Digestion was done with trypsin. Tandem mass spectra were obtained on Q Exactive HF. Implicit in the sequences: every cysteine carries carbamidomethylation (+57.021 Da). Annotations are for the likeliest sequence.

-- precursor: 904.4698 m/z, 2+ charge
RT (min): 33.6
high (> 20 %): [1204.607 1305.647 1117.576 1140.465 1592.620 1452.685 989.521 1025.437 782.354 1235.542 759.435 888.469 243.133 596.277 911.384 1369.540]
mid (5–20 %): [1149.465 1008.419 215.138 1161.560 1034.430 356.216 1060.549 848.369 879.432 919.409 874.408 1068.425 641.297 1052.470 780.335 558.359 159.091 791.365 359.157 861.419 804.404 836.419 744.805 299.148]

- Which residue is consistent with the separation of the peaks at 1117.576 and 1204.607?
  Spacing 87.031 -> serine (S), residue mass 87.032.

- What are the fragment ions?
  558.359 y5, 759.435 y7 +SN, 888.469 y8 +E, 989.521 y9 +T, 1060.549 y10 +A, 1117.576 y11 +G, 1204.607 y12 +S, 1305.647 y13 +T, 243.133 b2 +EI, 356.216 b3 +I, 215.138 a2

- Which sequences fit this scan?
  EIIFTSGATESNNLALK
How sure: 0.99

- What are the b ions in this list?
  b2 and b3.

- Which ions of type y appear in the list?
  y5, y7, y8, y9, y10, y11, y12 and y13.

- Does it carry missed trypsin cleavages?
  It has none.